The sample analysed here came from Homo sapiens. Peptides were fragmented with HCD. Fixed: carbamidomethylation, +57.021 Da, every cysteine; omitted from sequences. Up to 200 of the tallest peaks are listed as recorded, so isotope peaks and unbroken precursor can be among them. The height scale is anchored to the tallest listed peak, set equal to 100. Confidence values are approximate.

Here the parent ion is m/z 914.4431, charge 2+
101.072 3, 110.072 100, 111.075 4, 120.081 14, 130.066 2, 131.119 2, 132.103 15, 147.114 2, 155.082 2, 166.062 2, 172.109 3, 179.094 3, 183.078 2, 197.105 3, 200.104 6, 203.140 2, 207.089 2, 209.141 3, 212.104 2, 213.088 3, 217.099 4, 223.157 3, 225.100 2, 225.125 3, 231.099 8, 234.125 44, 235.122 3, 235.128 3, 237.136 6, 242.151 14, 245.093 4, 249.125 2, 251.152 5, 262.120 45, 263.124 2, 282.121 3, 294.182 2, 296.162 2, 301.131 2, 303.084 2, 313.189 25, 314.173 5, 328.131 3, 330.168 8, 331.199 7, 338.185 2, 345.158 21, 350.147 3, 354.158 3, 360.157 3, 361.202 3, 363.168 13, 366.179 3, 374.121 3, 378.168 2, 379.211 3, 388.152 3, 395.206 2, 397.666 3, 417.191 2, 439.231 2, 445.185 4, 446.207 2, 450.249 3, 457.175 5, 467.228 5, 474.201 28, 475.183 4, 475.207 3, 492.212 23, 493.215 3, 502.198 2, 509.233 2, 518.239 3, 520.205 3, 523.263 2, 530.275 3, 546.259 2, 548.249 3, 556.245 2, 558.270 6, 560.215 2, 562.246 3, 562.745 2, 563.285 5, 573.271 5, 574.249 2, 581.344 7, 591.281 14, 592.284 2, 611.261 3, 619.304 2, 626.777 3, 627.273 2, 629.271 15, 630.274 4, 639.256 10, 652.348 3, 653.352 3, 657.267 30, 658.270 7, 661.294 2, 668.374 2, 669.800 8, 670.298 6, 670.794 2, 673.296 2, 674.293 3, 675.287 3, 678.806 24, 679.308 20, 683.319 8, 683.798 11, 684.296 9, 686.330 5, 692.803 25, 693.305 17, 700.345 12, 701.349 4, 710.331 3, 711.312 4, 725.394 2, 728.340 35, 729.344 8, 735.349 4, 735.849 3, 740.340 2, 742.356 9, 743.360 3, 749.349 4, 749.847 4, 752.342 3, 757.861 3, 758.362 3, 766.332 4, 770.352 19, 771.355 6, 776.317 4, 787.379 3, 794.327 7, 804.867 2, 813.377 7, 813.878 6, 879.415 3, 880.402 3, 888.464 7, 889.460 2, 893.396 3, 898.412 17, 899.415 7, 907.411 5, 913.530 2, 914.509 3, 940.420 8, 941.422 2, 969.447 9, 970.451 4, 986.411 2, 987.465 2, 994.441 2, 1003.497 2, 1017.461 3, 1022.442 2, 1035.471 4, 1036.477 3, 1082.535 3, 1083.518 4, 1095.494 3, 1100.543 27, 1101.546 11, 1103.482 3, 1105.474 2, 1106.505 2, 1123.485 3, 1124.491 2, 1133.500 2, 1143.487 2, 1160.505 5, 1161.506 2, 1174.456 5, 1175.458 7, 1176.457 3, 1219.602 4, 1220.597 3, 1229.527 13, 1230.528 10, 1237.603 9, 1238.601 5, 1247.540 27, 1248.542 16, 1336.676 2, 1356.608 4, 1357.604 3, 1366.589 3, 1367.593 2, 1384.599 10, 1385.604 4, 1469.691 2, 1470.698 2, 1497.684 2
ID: NFTEVHPDYGSHIQAL (prob. 99%)
Chemical formula: C82H118N22O26 | Calculated monoisotopic mass: 1826.8588 Da | Error: +7.0 ppm | Share of listed intensity explained: 70% | Cleavages seen: 14 of 15 | Protein: Catalase (CAT, P04040) | Protein positions: 481-496 | Protein's organism: Homo sapiens
Peak annotations: immonium Q = 101.072, immonium H = 110.072, immonium H 13C = 111.075, immonium F = 120.081, y1 = 132.103, QA-CO internal = 172.109, SH-CO internal = 197.105, QA internal = 200.104, y2 = 203.140, SH-H2O internal = 207.089, VH-CO internal = 209.141, PD internal = 213.088, HI-CO internal = 223.157, SH internal = 225.100, TE internal = 231.099, a2 = 234.125, HP internal = 235.122, a2 13C = 235.128, VH internal = 237.136, IQ internal = 242.151, b2-NH3 = 245.093, FT internal = 249.125, HI internal = 251.152, b2 = 262.120, b2 13C = 263.124, GSH internal = 282.121, y3-H2O = 313.189, y3-NH3 = 314.173, TEV internal = 330.168, y3 = 331.199, SHI internal = 338.185, b3-H2O = 345.158, HPD internal = 350.147, FTE-H2O internal = 360.157, b3 = 363.168, EVH internal = 366.179, FTE internal = 378.168, HIQ internal = 379.211, GSHI internal = 395.206, YGSH internal = 445.185, HIQA internal = 450.249, TEVH internal = 467.228, b4-H2O = 474.201, b4-NH3 = 475.183, b4-H2O 13C = 475.207, b4 = 492.212, b4 13C = 493.215, PDYGS internal = 520.205, a5 = 563.285, b5-H2O = 573.271, b5-NH3 = 574.249, y5 = 581.344, b5 = 591.281, b5 13C = 592.284, y11(2+) = 619.304, PDYGSH internal = 657.267, PDYGSH internal 13C = 658.270, y6 = 668.374, b12-H2O(2+) = 683.798, b12-H2O(2+) 13C = 684.296, b12(2+) = 692.803, b12(2+) 13C = 693.305, a6 = 700.345, a6 13C = 701.349, b6-H2O = 710.331, b6-NH3 = 711.312, y7 = 725.394, b6 = 728.340, b6 13C = 729.344, b13-H2O(2+) = 740.340, b13(2+) = 749.349, b13(2+) 13C = 749.847, b14-NH3(2+) = 804.867, b14(2+) = 813.377, b14(2+) 13C = 813.878, y8 = 888.464, y8 13C = 889.460, b8 = 940.420, b8 13C = 941.422, y9 = 1003.497, y10-H2O = 1082.535, y10-NH3 = 1083.518, y10 = 1100.543, y10 13C = 1101.546, b9 = 1103.482, b10-NH3 = 1143.487, b10 = 1160.505, b10 13C = 1161.506, y11-H2O = 1219.602, y11-H2O 13C = 1220.597, b11-H2O = 1229.527, b11-H2O 13C = 1230.528, y11 = 1237.603, y11 13C = 1238.601, b11 = 1247.540, b11 13C = 1248.542, y12 = 1336.676, a12 = 1356.608, a12 13C = 1357.604, b12-H2O = 1366.589, b12-H2O 13C = 1367.593, b12 = 1384.599, b12 13C = 1385.604, a13 = 1469.691, a13 13C = 1470.698, b13 = 1497.684